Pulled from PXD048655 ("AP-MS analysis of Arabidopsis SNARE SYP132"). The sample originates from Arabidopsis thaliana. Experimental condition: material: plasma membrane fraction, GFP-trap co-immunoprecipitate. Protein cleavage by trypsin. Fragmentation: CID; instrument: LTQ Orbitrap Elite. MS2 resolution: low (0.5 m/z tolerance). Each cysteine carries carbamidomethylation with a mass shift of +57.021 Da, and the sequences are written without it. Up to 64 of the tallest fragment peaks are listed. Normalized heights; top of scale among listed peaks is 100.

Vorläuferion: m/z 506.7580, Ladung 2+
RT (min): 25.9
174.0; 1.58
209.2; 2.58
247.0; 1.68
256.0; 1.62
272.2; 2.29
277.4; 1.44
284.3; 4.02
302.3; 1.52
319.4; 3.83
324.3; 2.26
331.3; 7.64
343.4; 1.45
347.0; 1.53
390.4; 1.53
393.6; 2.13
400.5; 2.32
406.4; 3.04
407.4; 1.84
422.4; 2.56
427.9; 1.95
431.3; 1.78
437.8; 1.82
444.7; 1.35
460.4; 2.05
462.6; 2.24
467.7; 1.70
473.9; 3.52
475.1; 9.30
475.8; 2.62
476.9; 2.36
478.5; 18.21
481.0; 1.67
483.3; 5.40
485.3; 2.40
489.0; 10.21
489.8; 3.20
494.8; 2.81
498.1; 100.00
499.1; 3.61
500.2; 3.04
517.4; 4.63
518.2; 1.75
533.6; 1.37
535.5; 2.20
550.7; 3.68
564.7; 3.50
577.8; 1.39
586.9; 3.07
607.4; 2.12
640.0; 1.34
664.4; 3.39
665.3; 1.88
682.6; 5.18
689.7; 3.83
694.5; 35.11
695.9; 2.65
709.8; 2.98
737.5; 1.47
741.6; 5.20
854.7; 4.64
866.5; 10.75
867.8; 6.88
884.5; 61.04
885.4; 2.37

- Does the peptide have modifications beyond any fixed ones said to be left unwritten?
  Yes. Mods: oxidation to kynurenine on W2.

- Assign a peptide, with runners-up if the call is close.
  KW[Trp->Kynurenin]SEFPSK
Estimated confidence: very likely

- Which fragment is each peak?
  331.3 -> y3+; 478.5 -> y4+; 607.4 -> y5+; 694.5 -> y6+; 884.5 -> y7+; 319.4 -> b2+; 406.4 -> b3+; 535.5 -> b4+; 682.6 -> b5+; 866.5 -> b7+; 460.4 -> y4-H2O+; 517.4 -> b4-H2O+; 664.4 -> b5-H2O+; 498.1 -> precursor-H2O++; 518.2 -> b4-H2O+ M+1; 665.3 -> b5-H2O+ M+1; 885.4 -> y7+ M+1

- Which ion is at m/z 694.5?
  What appears at m/z 694.5 is y6+, namely the last 6 residues (SEFPSK), charge 1+.

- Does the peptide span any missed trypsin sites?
  1 left uncut: after K1.

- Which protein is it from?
  Alpha-glucan phosphorylase 2, cytosolic (PHS2, Q9SD76), residues 327 to 334 (not unique: other genes encoding it, 2).

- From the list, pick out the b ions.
  b2, b3, b4, b5 and b7.